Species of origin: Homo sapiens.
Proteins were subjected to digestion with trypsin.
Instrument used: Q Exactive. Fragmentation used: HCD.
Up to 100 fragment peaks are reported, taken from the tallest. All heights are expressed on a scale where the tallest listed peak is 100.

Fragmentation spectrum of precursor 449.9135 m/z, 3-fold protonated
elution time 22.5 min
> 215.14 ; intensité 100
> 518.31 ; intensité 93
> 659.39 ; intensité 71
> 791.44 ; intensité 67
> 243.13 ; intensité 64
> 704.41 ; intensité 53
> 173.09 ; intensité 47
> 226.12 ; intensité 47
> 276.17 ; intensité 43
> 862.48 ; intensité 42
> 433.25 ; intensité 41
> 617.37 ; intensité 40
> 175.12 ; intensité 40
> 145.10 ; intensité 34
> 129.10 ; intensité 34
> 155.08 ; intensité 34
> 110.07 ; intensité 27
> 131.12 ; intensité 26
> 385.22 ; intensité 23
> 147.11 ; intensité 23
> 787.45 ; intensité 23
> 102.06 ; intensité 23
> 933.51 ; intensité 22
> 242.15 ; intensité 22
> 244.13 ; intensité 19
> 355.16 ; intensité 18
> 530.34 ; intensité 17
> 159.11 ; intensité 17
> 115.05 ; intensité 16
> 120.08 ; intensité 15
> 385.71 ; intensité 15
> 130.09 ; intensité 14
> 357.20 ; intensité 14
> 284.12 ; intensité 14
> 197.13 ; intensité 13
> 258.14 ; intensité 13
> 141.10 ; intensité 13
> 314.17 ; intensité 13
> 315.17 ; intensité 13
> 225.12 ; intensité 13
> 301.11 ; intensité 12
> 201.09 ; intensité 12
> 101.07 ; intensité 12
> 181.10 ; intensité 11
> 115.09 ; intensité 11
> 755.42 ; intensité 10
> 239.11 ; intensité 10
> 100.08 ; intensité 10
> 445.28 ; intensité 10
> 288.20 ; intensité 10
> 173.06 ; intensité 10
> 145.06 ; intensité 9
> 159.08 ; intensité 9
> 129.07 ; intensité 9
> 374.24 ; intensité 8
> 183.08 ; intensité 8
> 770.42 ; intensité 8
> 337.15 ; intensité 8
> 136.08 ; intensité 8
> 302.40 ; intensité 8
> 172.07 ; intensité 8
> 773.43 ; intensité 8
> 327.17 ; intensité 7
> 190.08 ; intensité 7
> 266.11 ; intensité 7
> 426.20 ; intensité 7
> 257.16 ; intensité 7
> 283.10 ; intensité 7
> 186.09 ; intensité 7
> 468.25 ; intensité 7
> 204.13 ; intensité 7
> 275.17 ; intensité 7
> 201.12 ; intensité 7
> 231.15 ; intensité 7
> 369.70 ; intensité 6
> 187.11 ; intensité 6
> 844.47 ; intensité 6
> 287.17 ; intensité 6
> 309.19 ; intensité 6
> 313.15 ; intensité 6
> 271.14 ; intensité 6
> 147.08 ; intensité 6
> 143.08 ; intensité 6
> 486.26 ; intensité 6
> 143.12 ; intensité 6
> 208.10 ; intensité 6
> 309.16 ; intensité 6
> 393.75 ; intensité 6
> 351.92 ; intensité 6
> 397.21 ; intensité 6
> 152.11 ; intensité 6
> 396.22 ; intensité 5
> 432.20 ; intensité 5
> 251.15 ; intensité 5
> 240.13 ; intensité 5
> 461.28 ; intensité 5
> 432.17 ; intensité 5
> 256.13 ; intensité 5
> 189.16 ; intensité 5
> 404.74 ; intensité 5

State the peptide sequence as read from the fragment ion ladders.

Charge 3+ and m/z 449.9135 put the neutral mass of the precursor at 1346.719 Da.

Starting from water plus a proton (19.018), the y series reads from the C-terminus:
y1 175.12: +156.10 = R
y2 276.17: +101.05 = T
y 518.31: +242.14 = tentatively E + L/I, or K + N, order unknown
y 617.37: +99.06 = V
y 704.41: +87.04 = S
y 791.44: +87.03 = S
y 862.48: +71.04 = A
y 933.51: +71.03 = A
From the last y ion to the whole peptide (MH+): 414.22 = an open gap

b ladder, read from the N-terminal end, beginning with a proton (1.007):
b2 243.13: +242.12 = tentatively E + L/I, or K + N, order unknown
b3 314.17: +71.04 = A
b5 486.26: +172.09 = tentatively A + T, order unknown

Joining the ladders at b 314.17 and y 933.51: 101.05 = T

Partial sequence: <242.12>ATAASSV<242.14>TR.

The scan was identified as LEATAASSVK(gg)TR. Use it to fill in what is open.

- LE: calculated 242.127, observed 242.12
- K(gg): calculated 242.138, observed 242.14
The peptide's calculated mass is 1346.715 Da.

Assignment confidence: 99%
Peak identities: 215.14 = a2, 518.31 = y3, 791.44 = y6, 243.13 = b2, 704.41 = y5, 226.12 = int ATA-H2O, 276.17 = y2, 862.48 = y7, 617.37 = y4, 175.12 = y1, 102.06 = Imm-E, 933.51 = y8, 244.13 = int ATA, 314.17 = b3, 315.17 = int ATAA, 225.12 = b2-H2O, 773.43 = y6-H2O, 468.25 = b5-H2O, 844.47 = y7-H2O, 309.19 = y4++, 486.26 = b5, 397.21 = b4-H2O, 396.22 = y6++